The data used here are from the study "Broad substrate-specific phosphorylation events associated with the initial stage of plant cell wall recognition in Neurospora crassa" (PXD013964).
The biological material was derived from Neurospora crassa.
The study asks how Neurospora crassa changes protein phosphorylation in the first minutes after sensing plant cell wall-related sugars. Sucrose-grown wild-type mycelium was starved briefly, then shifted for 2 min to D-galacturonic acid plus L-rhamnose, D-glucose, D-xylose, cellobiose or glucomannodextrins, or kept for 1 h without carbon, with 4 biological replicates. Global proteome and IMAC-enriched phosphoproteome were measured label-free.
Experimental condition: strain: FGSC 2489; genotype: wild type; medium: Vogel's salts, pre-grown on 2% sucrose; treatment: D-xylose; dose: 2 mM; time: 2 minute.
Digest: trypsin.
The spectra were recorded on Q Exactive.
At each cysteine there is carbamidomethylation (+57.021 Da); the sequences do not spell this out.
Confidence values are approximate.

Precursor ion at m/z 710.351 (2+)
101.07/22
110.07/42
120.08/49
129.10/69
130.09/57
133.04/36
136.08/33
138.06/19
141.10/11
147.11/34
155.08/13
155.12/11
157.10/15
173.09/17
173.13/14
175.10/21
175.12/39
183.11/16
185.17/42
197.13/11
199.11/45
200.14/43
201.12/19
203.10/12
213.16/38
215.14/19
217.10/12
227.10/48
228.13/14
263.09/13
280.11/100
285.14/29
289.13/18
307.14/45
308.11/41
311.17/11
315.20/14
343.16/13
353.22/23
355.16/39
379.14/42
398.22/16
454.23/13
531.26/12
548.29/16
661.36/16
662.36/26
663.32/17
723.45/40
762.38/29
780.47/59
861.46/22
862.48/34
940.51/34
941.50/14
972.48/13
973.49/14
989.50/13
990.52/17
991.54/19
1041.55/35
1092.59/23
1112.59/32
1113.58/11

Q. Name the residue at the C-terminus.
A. Arginine, i.e. R.

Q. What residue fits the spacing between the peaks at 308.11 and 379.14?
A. Observed difference: 71.03. Matching residue: alanine (A). Residue mass: 71.04.

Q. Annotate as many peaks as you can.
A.
175.12 → y(1) +R
723.45 → y(7)
780.47 → y(8) +G
940.51 → y(9) +C
1041.55 → y(10) +T
1112.59 → y(11) +A
308.11 → b(2) +CF
379.14 → b(3) +A
548.29 → y(11)-NH3^2
133.04 → a(1)
280.11 → a(2)
120.08 → immonium F

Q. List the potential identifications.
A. CFATCGPPAGLIR - 99%

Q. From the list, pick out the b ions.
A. b2 and b3.